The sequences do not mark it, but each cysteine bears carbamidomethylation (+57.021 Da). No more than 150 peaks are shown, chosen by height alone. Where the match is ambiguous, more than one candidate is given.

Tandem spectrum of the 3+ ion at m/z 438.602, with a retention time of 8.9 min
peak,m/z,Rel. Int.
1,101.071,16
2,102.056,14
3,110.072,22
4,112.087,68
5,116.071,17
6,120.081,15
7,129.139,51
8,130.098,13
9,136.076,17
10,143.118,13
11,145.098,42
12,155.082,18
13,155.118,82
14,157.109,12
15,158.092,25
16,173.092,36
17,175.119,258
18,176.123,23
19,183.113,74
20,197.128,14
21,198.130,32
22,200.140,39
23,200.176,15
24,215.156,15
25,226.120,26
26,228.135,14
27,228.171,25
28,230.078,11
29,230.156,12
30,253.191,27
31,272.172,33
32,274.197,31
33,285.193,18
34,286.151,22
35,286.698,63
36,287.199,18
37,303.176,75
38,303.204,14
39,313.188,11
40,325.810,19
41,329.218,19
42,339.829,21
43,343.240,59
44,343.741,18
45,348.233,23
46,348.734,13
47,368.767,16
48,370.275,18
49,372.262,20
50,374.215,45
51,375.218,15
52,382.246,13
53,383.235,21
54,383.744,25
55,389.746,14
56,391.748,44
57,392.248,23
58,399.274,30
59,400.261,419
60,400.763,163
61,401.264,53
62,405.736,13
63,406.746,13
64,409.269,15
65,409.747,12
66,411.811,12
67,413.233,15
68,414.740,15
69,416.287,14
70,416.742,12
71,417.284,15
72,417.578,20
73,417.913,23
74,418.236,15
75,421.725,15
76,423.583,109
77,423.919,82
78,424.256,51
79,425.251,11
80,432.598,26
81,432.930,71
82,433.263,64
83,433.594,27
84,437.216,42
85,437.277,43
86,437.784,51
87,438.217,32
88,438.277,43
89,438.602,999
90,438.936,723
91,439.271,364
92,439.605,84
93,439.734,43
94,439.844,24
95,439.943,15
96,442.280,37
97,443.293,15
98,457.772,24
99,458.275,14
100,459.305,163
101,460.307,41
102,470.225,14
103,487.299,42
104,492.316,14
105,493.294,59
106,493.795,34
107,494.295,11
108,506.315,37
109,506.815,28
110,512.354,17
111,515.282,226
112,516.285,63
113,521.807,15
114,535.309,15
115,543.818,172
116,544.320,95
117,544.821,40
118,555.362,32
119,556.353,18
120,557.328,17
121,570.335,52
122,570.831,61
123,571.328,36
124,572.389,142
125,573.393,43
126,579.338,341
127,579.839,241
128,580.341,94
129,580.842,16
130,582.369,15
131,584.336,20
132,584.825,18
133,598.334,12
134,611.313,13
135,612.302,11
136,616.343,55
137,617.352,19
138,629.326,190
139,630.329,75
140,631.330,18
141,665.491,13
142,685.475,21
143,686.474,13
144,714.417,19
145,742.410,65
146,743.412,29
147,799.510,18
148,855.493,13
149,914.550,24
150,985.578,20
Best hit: K[+28.0313]ATADNLIK[+28.0313]QR, probability 0.90
Elemental formula: C57H104N18O17
Matched intensity: 75%
Backbone bonds with an ion: 10 of 10
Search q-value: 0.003
Protein: Enoyl-CoA delta isomerase 1, mitochondrial (Eci1, P42125)
Location: 247-257
Organism: Mus musculus
Neutral mass: 1312.784 Da
Identified fragments: precursor^3 (438.602); precursor^3+i (438.936); b4 (400.261); precursor^3+2i (439.271); y10^2 (579.338); y1 (175.119); y10^2+i (579.839); b5 (515.282); b6 (629.326); y9^2 (543.818); y3 (459.305); y4 (572.389); y9^2+i (544.320); y10^2+2i (580.341); precursor^3+3i (439.605); b6+i (630.329); y2 (303.176); precursor-17^3 (432.930); imm R-17 (112.087); b7 (742.410); precursor-17^3+i (433.263); b5+i (516.285); y4^2 (286.698); y8^2 (493.294); y5^2 (343.240); b4+i (401.264); a1 (129.139); y6-17^2 (391.748); y4+i (573.393); int(AT-28) (145.098); y3+i (460.307); y9^2+2i (544.821); int(NL-28) (200.140); b9^2 (506.315); y3-17 (442.280); int(AT) (173.092); y8^2+i (493.795); y4-17 (555.362); b7+i (743.412); b9^2+i (506.815); precursor-17^3+2i (433.594); precursor-18^3 (432.598); b2 (228.171); y1-17 (158.092); y7 (914.550); y7^2 (457.772); y1+i (176.123); y6-17^2+i (392.248); y2-17 (286.151); y5 (685.475); b4-17 (383.235); y8 (985.578); a4 (372.262); a7 (714.417); b3 (329.218); y5^2+i (343.741); int(K[+28.0313]Q) (285.193); b6+2i (631.330); y4^2+i (287.199); y6 (799.510); int(AT-18) (155.082); y10^2+3i (580.842); imm Q (101.071); a2 (200.176); y9-17^2 (535.309); y7^2+i (458.275); int(NL) (228.135); b6-18 (611.313); b4-18 (382.246); b8 (855.493); y5+i (686.474); y3^2 (230.156); y1-18 (157.109); b6-17 (612.302); y8^2+2i (494.295); int(DN) (230.078)

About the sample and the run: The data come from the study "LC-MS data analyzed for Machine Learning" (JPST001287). Biological source: Mus musculus. Sample conditions: strain: C57BL/6; material: liver; health: healthy adult male; extract: tryptic and Lys-C peptides; mix: light and heavy dimethyl-labelled liver digest 1:1. Proteolytic enzyme: trypsin. The instrument was Q Exactive.